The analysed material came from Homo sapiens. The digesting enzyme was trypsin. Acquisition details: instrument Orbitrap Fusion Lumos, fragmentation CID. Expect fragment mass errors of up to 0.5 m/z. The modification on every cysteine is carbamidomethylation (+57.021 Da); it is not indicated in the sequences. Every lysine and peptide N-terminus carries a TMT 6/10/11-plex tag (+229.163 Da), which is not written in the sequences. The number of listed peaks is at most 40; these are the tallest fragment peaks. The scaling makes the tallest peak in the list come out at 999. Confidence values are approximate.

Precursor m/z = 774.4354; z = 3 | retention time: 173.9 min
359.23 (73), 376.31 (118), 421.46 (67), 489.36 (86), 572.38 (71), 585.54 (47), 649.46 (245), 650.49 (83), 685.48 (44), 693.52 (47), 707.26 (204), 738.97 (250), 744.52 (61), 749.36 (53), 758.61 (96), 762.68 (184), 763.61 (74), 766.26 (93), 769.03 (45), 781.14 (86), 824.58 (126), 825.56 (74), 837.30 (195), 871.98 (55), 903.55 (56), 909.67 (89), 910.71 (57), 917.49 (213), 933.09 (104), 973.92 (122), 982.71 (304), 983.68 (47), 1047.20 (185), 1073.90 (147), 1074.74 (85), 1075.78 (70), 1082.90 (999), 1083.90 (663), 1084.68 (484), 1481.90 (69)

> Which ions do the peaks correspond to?
359.23 is b1; 376.31 is y1; 421.46 is b5++; 489.36 is y2; 572.38 is b3; 649.46 is y3; 650.49 is y3 iso1; 685.48 is b4; 707.26 is b10++; 744.52 is y4-H2O; 762.68 is y4; 763.61 is y4 iso1; 824.58 is b5-NH3; 825.56 is b5-NH3 iso1; 837.30 is b12++; 909.67 is y5; 910.71 is y5 iso1; 973.92 is b14++

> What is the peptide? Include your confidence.
EVNLRPQMSQFLCLK
Posterior probability: 99%

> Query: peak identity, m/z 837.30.
The peak at m/z 837.30 belongs to b12++, i.e. the first 12 residues (EVNLRPQMSQFL), charge 2+.

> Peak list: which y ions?
y1, y2, y3, y4 and y5.

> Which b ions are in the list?
b1, b3, b4, b5, b10, b12 and b14.